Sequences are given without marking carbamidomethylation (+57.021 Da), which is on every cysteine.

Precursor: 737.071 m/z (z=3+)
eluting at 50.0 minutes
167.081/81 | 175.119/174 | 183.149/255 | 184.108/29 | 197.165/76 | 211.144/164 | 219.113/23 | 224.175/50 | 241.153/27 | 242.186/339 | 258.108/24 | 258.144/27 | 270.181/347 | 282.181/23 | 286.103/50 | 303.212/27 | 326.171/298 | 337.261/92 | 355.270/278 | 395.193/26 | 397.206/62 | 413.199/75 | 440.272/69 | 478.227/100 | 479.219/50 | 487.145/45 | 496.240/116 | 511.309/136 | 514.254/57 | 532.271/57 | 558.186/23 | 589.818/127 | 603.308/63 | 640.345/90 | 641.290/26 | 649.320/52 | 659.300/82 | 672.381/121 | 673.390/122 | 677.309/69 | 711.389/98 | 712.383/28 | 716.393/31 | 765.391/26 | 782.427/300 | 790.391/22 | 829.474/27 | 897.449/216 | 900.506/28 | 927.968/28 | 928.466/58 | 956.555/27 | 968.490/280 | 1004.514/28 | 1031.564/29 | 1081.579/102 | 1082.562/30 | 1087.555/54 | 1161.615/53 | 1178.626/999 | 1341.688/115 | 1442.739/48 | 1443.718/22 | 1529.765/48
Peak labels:
ion	m/z
y1	175.119
internal IP-CO	183.149
internal IP	211.144
y4-NH3^2	219.113
b2-H2O	224.175
b2	242.186
internal PLA	282.181
internal PID	326.171
b3-H2O	337.261
b3	355.270
internal PIDS	413.199
y11^2	589.818
internal PIDSTY	677.309
y14^2	765.391
y8	897.449
y17^2	927.968
y17^2 M+1	928.466
y9	968.490
b9	1031.564
y10	1081.579
y11-NH3	1161.615
y11	1178.626
y12	1341.688
y13	1442.739
y14	1529.765
Peptide candidates:
  IKIPIDSTYPLARASEAHAR (90%)
Chemical formula: C98H161N29O29
Explained intensity: 60%
Cleavages seen: 10 of 19
Source protein: NADPH2:quinone reductase (SAMN04488557_0835, A0A1I7MZA8)
Precursor neutral mass: 2208.191 Da
Residues the ladder does not order: I1-K2, P4-D6, R13-A19

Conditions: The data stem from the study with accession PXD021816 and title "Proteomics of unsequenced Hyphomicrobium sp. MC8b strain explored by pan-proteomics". The specimen is from Hyphomicrobium sp. MC8b. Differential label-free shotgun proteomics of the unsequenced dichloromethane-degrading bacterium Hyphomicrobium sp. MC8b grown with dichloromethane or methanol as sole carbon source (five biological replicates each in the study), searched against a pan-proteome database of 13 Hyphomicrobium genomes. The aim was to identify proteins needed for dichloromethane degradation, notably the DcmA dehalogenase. Conditions of this sample: strain: MC8b; material: cells; medium: mineral minimal medium; time: exponential phase; genome: PRJEB40967. Digestion enzyme: trypsin. What were the spectra measured on? Q Exactive HF.